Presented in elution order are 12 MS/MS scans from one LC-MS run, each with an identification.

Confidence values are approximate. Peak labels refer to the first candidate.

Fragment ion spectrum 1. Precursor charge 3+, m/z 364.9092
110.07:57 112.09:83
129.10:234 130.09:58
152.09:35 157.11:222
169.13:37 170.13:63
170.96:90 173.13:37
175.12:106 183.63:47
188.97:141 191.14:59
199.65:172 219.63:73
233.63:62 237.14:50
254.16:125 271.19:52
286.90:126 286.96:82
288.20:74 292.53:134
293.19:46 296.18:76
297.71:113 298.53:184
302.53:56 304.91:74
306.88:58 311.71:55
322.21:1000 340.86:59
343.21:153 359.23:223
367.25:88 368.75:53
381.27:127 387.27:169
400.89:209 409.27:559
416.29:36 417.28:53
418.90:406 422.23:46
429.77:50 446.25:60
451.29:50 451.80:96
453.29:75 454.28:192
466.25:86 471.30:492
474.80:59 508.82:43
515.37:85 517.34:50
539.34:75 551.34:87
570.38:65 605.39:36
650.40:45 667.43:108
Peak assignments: 471.30: y4; 570.38: y5 +V; 667.43: y6 +P; 157.11: b2^2 +RR; 311.71: b5^2 +LPV; 129.10: y1-H2O; 130.09: y1-NH3; 453.29: y4-H2O; 454.28: y4-NH3; 650.40: y6-NH3; 296.18: b2-NH3; 409.27: b3-NH3; 605.39: b5-NH3; 429.77: b7-NH3^2; 359.23: p-NH3^3; 367.25: internal RLP; 112.09: R-NH3 immonium
Top candidate: RRLPVPRAK (99%)
Calculated monoisotopic mass: 1091.7040 Da
Stretches of unproven order: P6-K9

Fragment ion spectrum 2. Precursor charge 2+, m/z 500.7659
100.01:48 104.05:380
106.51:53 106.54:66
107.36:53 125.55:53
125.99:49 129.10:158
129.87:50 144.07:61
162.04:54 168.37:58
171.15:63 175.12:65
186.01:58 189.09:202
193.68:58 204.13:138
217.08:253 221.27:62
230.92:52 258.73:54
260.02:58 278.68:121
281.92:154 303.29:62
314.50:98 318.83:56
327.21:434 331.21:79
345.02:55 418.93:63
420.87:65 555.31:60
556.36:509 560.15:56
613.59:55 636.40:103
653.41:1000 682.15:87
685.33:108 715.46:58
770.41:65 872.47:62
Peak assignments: 175.12: y1 +R; 331.21: y3 +GV; 556.36: y5 +PK; 278.68: y5^2; 653.41: y6 +P; 327.21: y6^2; 217.08: b2 +DT; 189.09: a2; 104.05: M immonium
Top candidate: DTMPPKGVR (99%)
Calculated monoisotopic mass: 999.5172 Da
Stretches of unproven order: D1-T2, P5-K6, G7-V8

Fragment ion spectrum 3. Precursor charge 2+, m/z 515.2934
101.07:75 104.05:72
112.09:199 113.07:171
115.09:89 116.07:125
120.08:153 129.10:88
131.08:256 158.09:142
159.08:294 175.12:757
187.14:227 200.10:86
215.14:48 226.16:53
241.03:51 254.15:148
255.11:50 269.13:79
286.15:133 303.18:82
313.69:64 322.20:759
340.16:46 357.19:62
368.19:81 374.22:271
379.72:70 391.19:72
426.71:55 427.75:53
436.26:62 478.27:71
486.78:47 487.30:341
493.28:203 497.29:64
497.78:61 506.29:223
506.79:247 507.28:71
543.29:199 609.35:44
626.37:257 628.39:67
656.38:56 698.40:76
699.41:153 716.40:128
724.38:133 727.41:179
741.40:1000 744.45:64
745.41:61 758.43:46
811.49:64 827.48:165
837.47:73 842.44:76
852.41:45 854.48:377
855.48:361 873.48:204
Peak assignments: 175.12: y1 +R; 303.18: y2 +Q; 374.22: y3 +A; 487.30: y4 +I; 322.20: y5^2 +R; 758.43: y6 +D; 379.72: y6^2; 436.26: y7^2 +I; 486.78: y8^2 +T; 159.08: b2 +GT; 543.29: b5 +IDR; 656.38: b6 +I; 727.41: b7 +A; 855.48: b8 +Q; 158.09: y1-NH3; 286.15: y2-NH3; 357.19: y3-NH3; 626.37: y5-NH3; 313.69: y5-NH3^2; 741.40: y6-NH3; 854.48: y7-NH3; 427.75: y7-NH3^2; 478.27: y8-NH3^2; 254.15: b3-H2O; 837.47: b8-H2O; 131.08: a2; 827.48: a8; 506.29: p-H2O^2; 506.79: p-NH3^2; 187.14: internal TI-CO; 200.10: internal AQ; 215.14: internal TI; 101.07: Q immonium; 112.09: R-NH3 immonium
Top candidate: GTIDRIAQR (99%)
Calculated monoisotopic mass: 1028.5727 Da
Stretches of unproven order: none

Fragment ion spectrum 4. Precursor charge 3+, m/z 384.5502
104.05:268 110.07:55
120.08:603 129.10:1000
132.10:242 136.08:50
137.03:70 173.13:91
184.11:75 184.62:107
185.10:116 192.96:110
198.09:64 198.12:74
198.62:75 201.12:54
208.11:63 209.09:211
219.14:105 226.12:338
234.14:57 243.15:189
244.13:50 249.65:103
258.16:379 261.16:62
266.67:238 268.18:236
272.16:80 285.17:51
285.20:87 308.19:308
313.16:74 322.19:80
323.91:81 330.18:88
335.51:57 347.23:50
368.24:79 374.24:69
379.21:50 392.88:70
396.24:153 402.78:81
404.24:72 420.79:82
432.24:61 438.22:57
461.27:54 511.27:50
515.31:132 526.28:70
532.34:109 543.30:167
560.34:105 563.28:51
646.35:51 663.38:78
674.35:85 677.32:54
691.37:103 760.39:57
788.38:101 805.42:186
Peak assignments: 132.10: y1 +L; 219.14: y2 +S; 347.23: y3 +K; 461.27: y4 +N; 285.20: b2 +KR; 560.34: b4 +QF; 691.37: b5 +M; 805.42: b6 +N; 201.12: y2-H2O; 268.18: b2-NH3; 396.24: b3-NH3; 198.62: b3-NH3^2; 543.30: b4-NH3; 272.16: b4-NH3^2; 674.35: b5-NH3; 788.38: b6-NH3; 532.34: a4; 663.38: a5; 330.18: internal NKS; 432.24: internal RQF; 563.28: internal RQFM; 104.05: M immonium; 120.08: F immonium
Top candidate: KRQFMNKSL (99%)
Calculated monoisotopic mass: 1150.6281 Da
Stretches of unproven order: K1-R2, Q3-F4

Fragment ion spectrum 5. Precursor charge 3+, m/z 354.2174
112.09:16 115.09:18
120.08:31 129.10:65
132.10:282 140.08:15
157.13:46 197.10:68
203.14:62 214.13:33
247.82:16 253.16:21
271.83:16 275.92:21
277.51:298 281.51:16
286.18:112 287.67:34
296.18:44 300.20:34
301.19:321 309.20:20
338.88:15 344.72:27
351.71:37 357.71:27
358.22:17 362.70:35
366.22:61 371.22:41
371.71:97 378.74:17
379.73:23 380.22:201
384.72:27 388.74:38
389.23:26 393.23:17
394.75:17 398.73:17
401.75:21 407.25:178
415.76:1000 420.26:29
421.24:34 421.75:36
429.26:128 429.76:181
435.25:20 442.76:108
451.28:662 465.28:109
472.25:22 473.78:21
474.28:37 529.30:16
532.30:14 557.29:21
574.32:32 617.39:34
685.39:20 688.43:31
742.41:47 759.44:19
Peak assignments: 132.10: y1 +I; 203.14: y2 +A; 214.13: b2 +GR; 574.32: b5 +FGR; 287.67: b5^2; 351.71: b6^2 +K; 759.44: b7 +G; 380.22: b7^2; 429.76: b8^2 +V; 465.28: b9^2 +A; 197.10: b2-NH3; 557.29: b5-NH3; 685.39: b6-NH3; 742.41: b7-NH3; 371.22: b7-H2O^2; 371.71: b7-NH3^2; 421.24: b8-NH3^2; 112.09: R-NH3 immonium; 120.08: F immonium
Top candidate: GRFGRKGVAI (99%)
Calculated monoisotopic mass: 1059.6301 Da
Stretches of unproven order: G1-R2, F3-R5

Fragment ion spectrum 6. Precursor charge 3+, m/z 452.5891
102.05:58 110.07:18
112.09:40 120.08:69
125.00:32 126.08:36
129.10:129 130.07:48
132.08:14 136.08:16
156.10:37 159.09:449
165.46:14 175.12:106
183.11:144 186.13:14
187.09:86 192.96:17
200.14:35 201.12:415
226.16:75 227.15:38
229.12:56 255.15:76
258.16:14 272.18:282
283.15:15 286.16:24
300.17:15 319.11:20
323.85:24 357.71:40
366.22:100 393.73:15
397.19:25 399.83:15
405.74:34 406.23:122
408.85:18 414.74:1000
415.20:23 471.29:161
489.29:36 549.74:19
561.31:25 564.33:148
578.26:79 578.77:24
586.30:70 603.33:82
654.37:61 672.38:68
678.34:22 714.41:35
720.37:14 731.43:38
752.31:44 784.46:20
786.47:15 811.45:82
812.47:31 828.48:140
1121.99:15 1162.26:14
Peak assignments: 175.12: y1 +R; 489.29: y4 +GTR; 603.33: y5 +N; 731.43: y6 +K; 366.22: y6^2; 828.48: y7 +P; 414.74: y7^2; 471.29: y8^2 +I; 564.33: y9^2 +W; 229.12: b2 +EV; 415.20: b3 +W; 586.30: y5-NH3; 357.71: y6-NH3^2; 811.45: y7-NH3; 405.74: y7-H2O^2; 406.23: y7-NH3^2; 397.19: b3-H2O; 102.05: a1; 201.12: a2; 226.16: internal PK; 258.16: internal TR; 272.18: internal WI-CO; 286.16: internal VW; 300.17: internal WI; 654.37: internal PKNGTR; 112.09: R-NH3 immonium; 159.09: W immonium
Top candidate: EVWIPKNGTRR (99%)
Calculated monoisotopic mass: 1354.7470 Da
Stretches of unproven order: E1-V2, G8-R10

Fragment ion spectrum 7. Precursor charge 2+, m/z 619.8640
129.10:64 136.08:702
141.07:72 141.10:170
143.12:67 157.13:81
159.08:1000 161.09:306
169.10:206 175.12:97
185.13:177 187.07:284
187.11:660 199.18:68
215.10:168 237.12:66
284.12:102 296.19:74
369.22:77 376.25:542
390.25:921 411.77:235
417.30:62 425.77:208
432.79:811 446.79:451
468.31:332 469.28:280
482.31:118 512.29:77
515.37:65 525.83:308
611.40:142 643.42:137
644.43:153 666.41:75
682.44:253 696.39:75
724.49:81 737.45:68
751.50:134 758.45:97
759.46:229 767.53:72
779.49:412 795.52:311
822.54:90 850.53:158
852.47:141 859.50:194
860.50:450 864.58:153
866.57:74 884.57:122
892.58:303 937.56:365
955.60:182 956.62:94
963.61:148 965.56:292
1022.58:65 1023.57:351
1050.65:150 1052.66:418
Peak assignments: 161.09: y2 +AA; 884.57: y9; 955.60: y10 +A; 1052.66: y11 +P; 187.07: b2 +DA; 284.12: b3 +P; 696.39: b7; 852.47: b9 +VG; 965.56: b10 +L; 159.08: a2; 937.56: a10
Top candidate: DAPAGRKVGLIAA (99%)
Calculated monoisotopic mass: 1237.7143 Da
Stretches of unproven order: D1-A2, G5-K7, V8-G9

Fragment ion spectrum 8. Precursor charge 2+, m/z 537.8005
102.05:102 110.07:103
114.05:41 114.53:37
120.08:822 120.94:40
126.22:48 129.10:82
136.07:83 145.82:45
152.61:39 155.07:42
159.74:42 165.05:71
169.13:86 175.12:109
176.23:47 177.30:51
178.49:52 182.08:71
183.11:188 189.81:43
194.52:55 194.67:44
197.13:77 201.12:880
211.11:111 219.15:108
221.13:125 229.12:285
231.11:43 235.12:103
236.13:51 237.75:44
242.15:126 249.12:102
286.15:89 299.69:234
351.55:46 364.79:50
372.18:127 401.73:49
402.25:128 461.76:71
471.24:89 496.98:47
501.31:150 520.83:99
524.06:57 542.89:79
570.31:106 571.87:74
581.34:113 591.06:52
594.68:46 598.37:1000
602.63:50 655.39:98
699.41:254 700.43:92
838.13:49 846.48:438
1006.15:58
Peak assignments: 175.12: y1 +R; 402.25: y3 +VQ; 501.31: y4 +V; 598.37: y5 +P; 299.69: y5^2; 699.41: y6 +T; 846.48: y7 +F; 229.12: b2 +EV; 286.15: y2-NH3; 581.34: y5-NH3; 211.11: b2-H2O; 102.05: a1; 201.12: a2; 169.13: internal PV-CO; 197.13: internal PV; 221.13: internal FT-CO; 231.11: internal FT-H2O; 249.12: internal FT; 120.08: F immonium
Top candidate: EVFTPVVQR (99%)
Calculated monoisotopic mass: 1073.5869 Da
Stretches of unproven order: E1-V2, V7-Q8

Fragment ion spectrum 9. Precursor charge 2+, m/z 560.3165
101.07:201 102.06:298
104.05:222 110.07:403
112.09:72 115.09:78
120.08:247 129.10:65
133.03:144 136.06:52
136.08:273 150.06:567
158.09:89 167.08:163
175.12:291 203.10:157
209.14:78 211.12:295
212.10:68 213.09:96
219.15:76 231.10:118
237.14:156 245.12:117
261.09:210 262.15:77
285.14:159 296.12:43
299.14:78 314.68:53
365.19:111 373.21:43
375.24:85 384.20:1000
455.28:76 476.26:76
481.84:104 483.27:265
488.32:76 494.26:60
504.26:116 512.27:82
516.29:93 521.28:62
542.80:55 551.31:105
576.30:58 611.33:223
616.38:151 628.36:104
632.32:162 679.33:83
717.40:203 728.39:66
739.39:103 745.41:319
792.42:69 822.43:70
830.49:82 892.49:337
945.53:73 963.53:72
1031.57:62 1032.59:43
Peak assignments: 175.12: y1 +R; 262.15: y2 +S; 375.24: y3 +I; 488.32: y4 +L; 616.38: y5 +Q; 892.49: y7 +FE; 504.26: b4; 632.32: b5 +Q; 745.41: b6 +L; 373.21: b6^2; 945.53: b8 +IS; 158.09: y1-NH3; 245.12: y2-NH3; 728.39: y6-NH3; 1031.57: y8-NH3; 516.29: y8-NH3^2; 211.12: b2-NH3; 476.26: a4; 551.31: p-H2O^2; 101.07: Q immonium; 102.06: E immonium; 112.09: R-NH3 immonium; 120.08: F immonium
Top candidate: ARFEQLISR (99%)
Calculated monoisotopic mass: 1118.6196 Da
Stretches of unproven order: A1-R2, F3-E4

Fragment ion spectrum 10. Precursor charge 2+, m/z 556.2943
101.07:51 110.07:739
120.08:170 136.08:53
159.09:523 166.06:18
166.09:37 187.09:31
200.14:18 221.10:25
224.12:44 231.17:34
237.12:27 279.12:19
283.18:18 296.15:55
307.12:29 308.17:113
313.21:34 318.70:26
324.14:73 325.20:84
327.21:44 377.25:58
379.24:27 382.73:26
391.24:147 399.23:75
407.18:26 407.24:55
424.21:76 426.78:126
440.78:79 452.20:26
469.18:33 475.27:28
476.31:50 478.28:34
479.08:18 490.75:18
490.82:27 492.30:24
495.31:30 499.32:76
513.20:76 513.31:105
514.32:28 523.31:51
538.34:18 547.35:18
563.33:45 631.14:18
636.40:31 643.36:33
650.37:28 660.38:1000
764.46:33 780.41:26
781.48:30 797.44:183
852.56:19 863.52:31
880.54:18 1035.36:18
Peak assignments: 166.09: y1 +F; 237.12: y2 +A; 492.30: y4 +RV; 563.33: y5 +A; 660.38: y6 +P; 797.44: y7 +H; 399.23: y7^2; 452.20: b4; 475.27: y4-NH3; 643.36: y6-NH3; 780.41: y7-NH3; 101.07: a2; 424.21: a4; 296.15: internal WH-CO; 324.14: internal WH; 325.20: internal PAR; 327.21: internal ARV; 495.31: internal PARVA; 110.07: H immonium; 120.08: F immonium; 159.09: W immonium
Top candidate: GAWHPARVAF (99%)
Calculated monoisotopic mass: 1110.5723 Da
Stretches of unproven order: G1-W3, R7-V8

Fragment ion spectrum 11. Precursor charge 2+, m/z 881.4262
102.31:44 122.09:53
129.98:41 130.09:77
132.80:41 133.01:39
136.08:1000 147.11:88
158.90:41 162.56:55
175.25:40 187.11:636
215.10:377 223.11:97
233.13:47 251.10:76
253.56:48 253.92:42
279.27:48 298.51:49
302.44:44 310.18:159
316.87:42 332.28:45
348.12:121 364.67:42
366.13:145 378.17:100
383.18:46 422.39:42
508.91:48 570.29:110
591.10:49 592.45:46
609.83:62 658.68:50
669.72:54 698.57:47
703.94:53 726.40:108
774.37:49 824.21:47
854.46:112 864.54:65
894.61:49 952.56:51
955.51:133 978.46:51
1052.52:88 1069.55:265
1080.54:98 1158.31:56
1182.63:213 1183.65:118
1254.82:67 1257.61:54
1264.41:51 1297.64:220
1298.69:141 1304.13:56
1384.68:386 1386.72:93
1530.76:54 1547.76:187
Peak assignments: 147.11: y1 +K; 310.18: y2 +Y; 570.29: y4 +PY; 726.40: y5 +R; 854.46: y6 +Q; 955.51: y7 +T; 1069.55: y8 +N; 1182.63: y9 +L; 1297.64: y10 +D; 1384.68: y11 +S; 1547.76: y12 +Y; 774.37: y12^2; 215.10: b2 +DV; 378.17: b3 +Y; 130.09: y1-NH3; 1052.52: y8-NH3; 187.11: a2; 223.11: internal YS-CO; 251.10: internal YS; 348.12: internal YSD-H2O; 366.13: internal YSD; 136.08: Y immonium
Top candidate: DVYSDLNTQRPYYK (99%)
Calculated monoisotopic mass: 1760.8370 Da
Stretches of unproven order: D1-V2, P11-Y12

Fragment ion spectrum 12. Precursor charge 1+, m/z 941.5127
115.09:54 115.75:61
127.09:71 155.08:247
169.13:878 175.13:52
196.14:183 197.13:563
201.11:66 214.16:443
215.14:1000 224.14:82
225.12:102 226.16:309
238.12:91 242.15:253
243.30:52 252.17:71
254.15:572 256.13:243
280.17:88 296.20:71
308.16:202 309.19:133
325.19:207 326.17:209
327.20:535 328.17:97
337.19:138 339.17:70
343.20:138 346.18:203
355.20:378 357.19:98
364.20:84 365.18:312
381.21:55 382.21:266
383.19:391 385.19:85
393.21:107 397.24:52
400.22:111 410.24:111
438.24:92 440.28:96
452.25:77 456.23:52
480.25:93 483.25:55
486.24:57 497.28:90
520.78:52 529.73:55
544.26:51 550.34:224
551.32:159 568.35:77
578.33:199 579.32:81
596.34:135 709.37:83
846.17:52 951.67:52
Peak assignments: 215.14: y2 +PV; 346.18: y3 +M; 242.15: b2 +QL; 343.20: b3 +T; 400.22: b4 +G; 497.28: b5 +P; 596.34: b6 +V; 197.13: y2-H2O; 328.17: y3-H2O; 382.21: b4-H2O; 383.19: b4-NH3; 480.25: b5-NH3; 578.33: b6-H2O; 579.32: b6-NH3; 709.37: b7-H2O; 214.16: a2; 568.35: a6; 238.12: internal TGP-H2O; 254.15: internal GPV; 256.13: internal TGP; 355.20: internal TGPV; 385.19: internal GPVM
Top candidate: QLTGPVMPV (99%)
Calculated monoisotopic mass: 940.5052 Da
Stretches of unproven order: Q1-L2, P8-V9

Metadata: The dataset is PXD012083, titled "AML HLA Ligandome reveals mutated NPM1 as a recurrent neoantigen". The sample was sourced from Homo sapiens. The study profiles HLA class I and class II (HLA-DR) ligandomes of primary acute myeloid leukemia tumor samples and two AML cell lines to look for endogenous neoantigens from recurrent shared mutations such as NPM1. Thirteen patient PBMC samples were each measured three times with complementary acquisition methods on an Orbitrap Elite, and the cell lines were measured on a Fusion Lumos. The sample: material: peripheral blood mononuclear cells; clinical group: acute myeloid leukemia; extract: HLA-bound peptides (immunoprecipitation). Which protease was used? None; the peptides were measured undigested. Fragmentation technique: HCD.